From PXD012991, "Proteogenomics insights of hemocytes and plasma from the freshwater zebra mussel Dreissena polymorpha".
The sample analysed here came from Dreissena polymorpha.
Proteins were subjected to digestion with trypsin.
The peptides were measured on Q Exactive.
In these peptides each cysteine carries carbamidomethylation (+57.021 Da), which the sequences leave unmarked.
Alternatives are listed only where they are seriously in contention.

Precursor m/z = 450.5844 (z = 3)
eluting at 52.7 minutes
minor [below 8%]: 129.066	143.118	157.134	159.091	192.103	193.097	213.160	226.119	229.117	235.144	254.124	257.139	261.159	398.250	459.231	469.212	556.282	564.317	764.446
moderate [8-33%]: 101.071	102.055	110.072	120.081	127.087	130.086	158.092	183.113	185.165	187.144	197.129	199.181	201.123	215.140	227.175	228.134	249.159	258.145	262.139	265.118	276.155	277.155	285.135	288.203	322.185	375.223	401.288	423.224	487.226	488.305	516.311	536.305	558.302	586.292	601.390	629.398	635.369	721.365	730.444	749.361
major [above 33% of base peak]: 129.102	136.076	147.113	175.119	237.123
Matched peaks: 147.113: y1; 262.139: y2; 375.223: y3; 488.305: y4; 601.390: y5; 764.446: y6; 487.226: b4; 586.292: b5; 749.361: b6; 129.102: y1-H2O; 130.086: y1-NH3; 254.124: b2-NH3; 469.212: b4-H2O; 285.135: b5-NH3++; 459.231: a4; 558.302: a5; 721.365: a6; 102.055: imm E; 136.076: imm Y
Candidates:
1. NRESVYLLLDK	0.99
Mods: none
Theoretical neutral mass: 1348.7351 Da
Explained intensity: 41%
Bond coverage: 7 of 10
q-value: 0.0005
Protein: Uncharacterized protein (DPMN_007433, A0A9D4MVU8)
Protein's organism: Dreissena polymorpha
Measured neutral mass: 1348.731 Da
Residues the ladder does not order: N1-S4